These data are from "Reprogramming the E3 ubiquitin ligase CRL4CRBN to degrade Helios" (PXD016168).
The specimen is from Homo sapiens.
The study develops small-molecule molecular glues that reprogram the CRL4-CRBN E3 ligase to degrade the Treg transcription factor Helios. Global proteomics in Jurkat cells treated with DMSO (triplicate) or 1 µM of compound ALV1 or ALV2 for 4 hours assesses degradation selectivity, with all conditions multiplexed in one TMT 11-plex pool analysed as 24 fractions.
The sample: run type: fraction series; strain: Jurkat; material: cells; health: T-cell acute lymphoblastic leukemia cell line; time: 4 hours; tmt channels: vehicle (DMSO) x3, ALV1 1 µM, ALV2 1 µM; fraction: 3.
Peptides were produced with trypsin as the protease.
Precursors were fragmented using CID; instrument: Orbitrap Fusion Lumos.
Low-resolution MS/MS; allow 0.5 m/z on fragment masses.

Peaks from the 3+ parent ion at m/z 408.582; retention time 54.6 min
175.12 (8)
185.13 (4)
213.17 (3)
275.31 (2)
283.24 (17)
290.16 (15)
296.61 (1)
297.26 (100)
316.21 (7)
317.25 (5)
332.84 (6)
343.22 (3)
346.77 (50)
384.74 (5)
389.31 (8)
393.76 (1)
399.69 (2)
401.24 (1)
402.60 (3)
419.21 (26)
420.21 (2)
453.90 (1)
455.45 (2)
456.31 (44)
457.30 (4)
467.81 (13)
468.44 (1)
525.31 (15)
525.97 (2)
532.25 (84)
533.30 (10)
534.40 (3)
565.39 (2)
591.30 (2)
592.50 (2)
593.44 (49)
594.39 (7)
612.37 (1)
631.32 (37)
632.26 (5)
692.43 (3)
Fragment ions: 175.12 = y1, 290.16 = y2, 419.21 = y3, 532.25 = y4, 631.32 = y5, 316.21 = y5++, 384.74 = y6++, 343.22 = b1, 456.31 = b2, 593.44 = b3, 297.26 = b3++, 692.43 = b4, 346.77 = b4++, 467.81 = b6++, 525.31 = b7++, 420.21 = y3 isotope, 457.30 = b2 isotope, 533.30 = y4 isotope, 594.39 = b3 isotope, 632.26 = y5 isotope
Rank 1: (+229.16)-LLHVIEDR (0.99)
Mods: a TMT 6/10/11-plex tag on the N-terminus
Molecular formula: C52[13C]4H95N14[15N]O15
Matched intensity: 87%
Backbone bonds with an ion: 7 of 7
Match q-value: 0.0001
Protein match: Centromere protein F (CENPF, P49454)
Position in protein: 1786-1793
Neutral mass: 1222.724 Da
Residues whose order the peaks leave open: none